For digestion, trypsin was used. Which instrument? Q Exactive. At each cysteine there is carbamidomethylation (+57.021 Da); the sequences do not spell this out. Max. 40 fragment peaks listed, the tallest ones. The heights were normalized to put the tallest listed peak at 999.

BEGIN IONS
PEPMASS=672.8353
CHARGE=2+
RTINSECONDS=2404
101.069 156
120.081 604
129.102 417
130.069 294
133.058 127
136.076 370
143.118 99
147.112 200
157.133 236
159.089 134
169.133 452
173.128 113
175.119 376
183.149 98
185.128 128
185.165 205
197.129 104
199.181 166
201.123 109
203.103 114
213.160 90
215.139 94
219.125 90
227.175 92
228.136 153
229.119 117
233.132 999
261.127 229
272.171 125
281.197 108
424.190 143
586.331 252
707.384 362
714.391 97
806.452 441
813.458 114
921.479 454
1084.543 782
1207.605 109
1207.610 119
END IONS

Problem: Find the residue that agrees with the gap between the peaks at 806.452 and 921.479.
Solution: Taking the difference yields 115.027, in agreement with aspartate (D), residue mass 115.027.

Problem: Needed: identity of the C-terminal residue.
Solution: Arginine, R.

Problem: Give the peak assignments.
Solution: y1 +R at 175.119 | y6 at 707.384 | y7 +V at 806.452 | y8 +D at 921.479 | y9 +Y at 1084.543 | b2 +M(ox)I at 261.127 | b3 +Y at 424.190 | b2-CH4SO at 197.129 | a2 at 233.132 | internal-AL-CO at 157.133 | internal-AL at 185.128 | Imm-F at 120.081 | Imm-Y at 136.076

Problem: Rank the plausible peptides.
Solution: M(ox)IYDVNSALFR (confidence 99%)

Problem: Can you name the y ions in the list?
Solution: y1, y6, y7, y8 and y9.

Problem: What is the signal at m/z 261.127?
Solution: m/z 261.127 is identified as b2, representing the first 2 residues (MI), charge 1+.